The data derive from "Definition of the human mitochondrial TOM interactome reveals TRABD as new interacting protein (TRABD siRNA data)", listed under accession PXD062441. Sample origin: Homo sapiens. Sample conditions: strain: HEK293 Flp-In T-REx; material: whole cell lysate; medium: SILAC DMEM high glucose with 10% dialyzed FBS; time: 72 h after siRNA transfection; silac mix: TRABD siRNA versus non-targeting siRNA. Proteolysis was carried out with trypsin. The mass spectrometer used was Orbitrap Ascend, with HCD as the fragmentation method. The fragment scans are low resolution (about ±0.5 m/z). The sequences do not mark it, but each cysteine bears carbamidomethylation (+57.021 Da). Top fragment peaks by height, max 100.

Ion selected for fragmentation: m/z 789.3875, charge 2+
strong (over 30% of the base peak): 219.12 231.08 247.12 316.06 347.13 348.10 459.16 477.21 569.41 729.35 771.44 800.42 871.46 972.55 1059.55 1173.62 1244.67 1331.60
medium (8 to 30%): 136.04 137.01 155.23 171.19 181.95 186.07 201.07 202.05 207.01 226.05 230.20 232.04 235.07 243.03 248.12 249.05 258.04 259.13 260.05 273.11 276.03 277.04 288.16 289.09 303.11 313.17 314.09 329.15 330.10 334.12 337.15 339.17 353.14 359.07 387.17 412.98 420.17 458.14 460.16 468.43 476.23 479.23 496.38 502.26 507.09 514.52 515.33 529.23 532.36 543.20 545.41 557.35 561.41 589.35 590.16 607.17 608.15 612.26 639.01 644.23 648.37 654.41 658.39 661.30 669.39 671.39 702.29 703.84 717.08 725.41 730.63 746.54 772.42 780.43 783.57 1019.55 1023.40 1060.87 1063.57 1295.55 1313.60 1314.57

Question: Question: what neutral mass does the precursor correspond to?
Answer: From (m/z − 1.00728) × 2 we get 1576.760 Da.

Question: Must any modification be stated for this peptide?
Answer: Yes, the peptide has a heavy SILAC label on K15.

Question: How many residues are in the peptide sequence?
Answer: Length: 15 residues.

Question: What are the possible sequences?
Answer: VFSANSTAACTELAK[Label:13C(6)15N(2)]
Est. probability: 99%

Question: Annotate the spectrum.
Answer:
  155.23 y1
  219.12 a2
  226.05 y2
  247.12 b2
  334.12 b3
  339.17 y3
  387.17 b4-H2O
  468.43 y4
  502.26 b5-NH3
  569.41 y5
  589.35 b6-NH3
  729.35 y6
  780.43 prec-H2O^2+
  800.42 y7
  871.46 y8
  972.55 y9
  1059.55 y10
  1173.62 y11
  1244.67 y12
  1313.60 y13-H2O
  1331.60 y13

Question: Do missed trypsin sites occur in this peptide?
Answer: No missed sites.

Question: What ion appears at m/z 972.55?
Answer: At m/z 972.55 the ion is y9, which denotes the last 9 residues (TAACTELAK), charge 1+.

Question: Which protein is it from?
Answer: Phosphoribosyl pyrophosphate synthase-associated protein 1 (PRPSAP1, Q14558), residues 10 to 24.

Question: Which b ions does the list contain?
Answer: b2 and b3.